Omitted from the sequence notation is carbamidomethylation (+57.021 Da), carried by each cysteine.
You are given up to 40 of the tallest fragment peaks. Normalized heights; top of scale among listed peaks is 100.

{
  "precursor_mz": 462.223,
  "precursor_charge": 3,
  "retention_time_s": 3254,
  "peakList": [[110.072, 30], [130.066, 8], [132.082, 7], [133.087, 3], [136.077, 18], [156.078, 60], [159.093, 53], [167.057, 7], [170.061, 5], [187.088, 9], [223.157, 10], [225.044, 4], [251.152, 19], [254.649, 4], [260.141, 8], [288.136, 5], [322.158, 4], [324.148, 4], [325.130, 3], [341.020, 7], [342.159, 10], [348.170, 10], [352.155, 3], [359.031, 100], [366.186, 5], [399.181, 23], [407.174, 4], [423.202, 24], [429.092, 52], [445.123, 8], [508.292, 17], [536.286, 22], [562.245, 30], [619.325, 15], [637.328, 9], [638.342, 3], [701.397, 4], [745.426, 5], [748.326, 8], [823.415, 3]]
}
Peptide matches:
1. HLDGITWYGWH	near certain, 99%
Mods: none | Formula: C67H85N17O16 | Monoisotopic mass: 1383.6360 Da | Protein match: Angiopoietin-related protein 7 (ANGPTL7, O43827) | Position in protein: 316-326 | Species: Homo sapiens | Residues the ladder does not order: H1-L2, D3-G4
Marked peaks:
- H immonium, 110.072
- Y immonium, 136.077
- y1, 156.078
- W immonium, 159.093
- a2, 223.157
- b2, 251.152
- internal-TW-CO, 260.141
- internal-TW, 288.136
- y2-H2O, 324.148
- y2, 342.159
- b3-H2O, 348.170
- y3, 399.181
- internal-WYG, 407.174
- b4, 423.202
- a5, 508.292
- b5, 536.286
- y4, 562.245
- b6-H2O, 619.325
- y5, 748.326
- b7, 823.415

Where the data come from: Sample from Homo sapiens. Fragmentation technique: HCD.